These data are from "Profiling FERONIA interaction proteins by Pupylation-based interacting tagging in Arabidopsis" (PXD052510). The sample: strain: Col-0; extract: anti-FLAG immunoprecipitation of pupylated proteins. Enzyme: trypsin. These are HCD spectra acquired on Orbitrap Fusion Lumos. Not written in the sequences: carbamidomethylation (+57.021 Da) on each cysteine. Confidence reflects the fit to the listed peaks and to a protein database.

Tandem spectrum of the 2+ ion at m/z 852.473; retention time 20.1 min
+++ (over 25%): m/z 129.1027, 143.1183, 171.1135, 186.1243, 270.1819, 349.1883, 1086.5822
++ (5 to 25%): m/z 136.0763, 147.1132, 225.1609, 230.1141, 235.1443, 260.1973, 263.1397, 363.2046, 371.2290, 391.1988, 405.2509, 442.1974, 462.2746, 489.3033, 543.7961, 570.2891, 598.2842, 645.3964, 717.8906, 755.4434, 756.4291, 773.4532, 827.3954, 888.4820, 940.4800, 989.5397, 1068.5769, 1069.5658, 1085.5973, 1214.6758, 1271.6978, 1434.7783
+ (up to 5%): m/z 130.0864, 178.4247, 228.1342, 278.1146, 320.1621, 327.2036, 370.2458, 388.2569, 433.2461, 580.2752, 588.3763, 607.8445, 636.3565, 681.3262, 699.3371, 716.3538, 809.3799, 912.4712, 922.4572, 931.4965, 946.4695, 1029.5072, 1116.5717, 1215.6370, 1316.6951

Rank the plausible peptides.
GIVYGKPTN(+0.98)QGVTQLK
How sure: firm, 99%

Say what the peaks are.
129.1027 y1-H2O, 130.0864 y1-NH3, 136.0763 imm Y, 143.1183 a2, 147.1132 y1, 171.1135 b2, 186.1243 internal GK, 230.1141 internal TQ, 235.1443 internal VY-CO, 260.1973 y2, 263.1397 internal VY, 270.1819 b3, 320.1621 internal VYG, 327.2036 internal KPT, 349.1883 internal YGK, 370.2458 y3-H2O, 371.2290 y3-NH3, 388.2569 y3, 405.2509 a4, 433.2461 b4, 442.1974 internal PTN(+0.98)Q, 489.3033 y4, 543.7961 y10(2+), 588.3763 y5, 598.2842 internal PTN(+0.98)QGV, 607.8445 y11(2+), 636.3565 y12(2+), 645.3964 y6, 717.8906 y13(2+), 755.4434 y7-H2O, 756.4291 y7-NH3, 773.4532 y7, 888.4820 y8, 931.4965 b9, 989.5397 y9, 1068.5769 y10-H2O, 1069.5658 y10-NH3, 1086.5822 y10, 1116.5717 b11, 1214.6758 y11, 1215.6370 b12, 1271.6978 y12, 1316.6951 b13, 1434.7783 y13

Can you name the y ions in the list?
y1, y2, y3, y4, y5, y6, y7, y8, y9, y10, y11, y12 and y13.